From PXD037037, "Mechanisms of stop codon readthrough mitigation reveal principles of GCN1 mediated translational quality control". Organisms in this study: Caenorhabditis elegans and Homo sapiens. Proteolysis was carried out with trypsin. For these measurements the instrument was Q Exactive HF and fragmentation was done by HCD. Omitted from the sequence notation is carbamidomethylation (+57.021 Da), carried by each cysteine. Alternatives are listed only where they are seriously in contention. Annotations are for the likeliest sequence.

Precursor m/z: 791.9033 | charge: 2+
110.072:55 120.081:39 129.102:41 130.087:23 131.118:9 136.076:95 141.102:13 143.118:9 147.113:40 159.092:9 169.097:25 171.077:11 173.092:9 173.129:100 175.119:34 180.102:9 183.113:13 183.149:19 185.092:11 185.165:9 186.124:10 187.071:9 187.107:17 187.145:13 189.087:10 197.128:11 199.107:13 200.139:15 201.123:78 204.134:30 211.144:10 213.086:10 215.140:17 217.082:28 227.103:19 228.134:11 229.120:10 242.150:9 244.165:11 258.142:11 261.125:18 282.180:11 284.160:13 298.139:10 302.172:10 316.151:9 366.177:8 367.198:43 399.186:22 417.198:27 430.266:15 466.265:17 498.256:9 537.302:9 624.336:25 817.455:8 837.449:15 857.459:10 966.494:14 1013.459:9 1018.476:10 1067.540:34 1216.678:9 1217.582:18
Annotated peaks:
147.11  y1
204.13  y2
367.20  y3
466.27  y4
537.30  y5
624.34  y6
837.45  y8
966.49  y9
1067.54  y10
201.12  b2
302.17  b3
417.20  b4
129.10  y1-H2O
130.09  y1-NH3
186.12  y2-H2O
187.11  y2-NH3
183.11  b2-H2O
284.16  b3-H2O
399.19  b4-H2O
498.26  b5-H2O
173.13  a2
187.15  int(LT-CO)
189.09  int(TD-CO)
197.13  int(LT-H2O)
215.14  int(LT)
217.08  int(TD)
298.14  int(TDV-H2O)
316.15  int(TDV)
136.08  imm Y
Best match: SLTDVTENVSAVYGK, probability 99%
Chemical formula: C68H111N17O26 | Taxon: Caenorhabditis elegans | Cleavage: one end was not made by the enzyme